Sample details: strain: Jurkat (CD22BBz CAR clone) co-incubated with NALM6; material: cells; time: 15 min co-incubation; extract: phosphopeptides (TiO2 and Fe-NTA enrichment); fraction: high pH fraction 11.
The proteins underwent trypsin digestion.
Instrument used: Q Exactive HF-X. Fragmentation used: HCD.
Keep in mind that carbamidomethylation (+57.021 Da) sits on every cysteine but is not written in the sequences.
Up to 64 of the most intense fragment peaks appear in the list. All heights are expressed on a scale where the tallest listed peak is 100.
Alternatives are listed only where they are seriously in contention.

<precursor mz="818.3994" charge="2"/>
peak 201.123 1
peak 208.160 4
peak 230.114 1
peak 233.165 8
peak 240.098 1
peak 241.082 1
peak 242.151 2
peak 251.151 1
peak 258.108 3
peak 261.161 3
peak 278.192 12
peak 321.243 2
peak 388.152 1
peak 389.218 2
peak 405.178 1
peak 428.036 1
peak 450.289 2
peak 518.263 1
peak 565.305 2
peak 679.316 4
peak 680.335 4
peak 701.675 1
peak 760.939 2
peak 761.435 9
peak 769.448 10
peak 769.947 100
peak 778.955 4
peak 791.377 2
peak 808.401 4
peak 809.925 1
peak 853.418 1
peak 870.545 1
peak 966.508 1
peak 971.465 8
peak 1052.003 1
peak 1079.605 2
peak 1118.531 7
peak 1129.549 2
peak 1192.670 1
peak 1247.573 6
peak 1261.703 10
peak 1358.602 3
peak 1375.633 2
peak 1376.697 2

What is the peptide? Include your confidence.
{"FLQEFYQDDELGK[Label:2H(4)]": "firm"}

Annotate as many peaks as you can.
208.160 [y2]; 233.165 [a2]; 261.161 [b2]; 321.243 [y3]; 389.218 [b3]; 405.178 [QEF internal]; 450.289 [y4]; 518.263 [b4]; 565.305 [y5]; 679.316 [y11-H2O++]; 680.335 [y6]; 791.377 [y7-NH3]; 808.401 [y7]; 971.465 [y8]; 1118.531 [y9]; 1247.573 [y10]; 1358.602 [y11-NH3]; 1375.633 [y11]

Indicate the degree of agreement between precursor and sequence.
Error in ppm: +4.7 (calculated m/z 818.3956).

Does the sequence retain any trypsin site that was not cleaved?
Missed cleavages: none.

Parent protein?
DNA replication licensing factor MCM7 (MCM7, P33993), residues 16 to 28.

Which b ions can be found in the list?
b2, b3 and b4.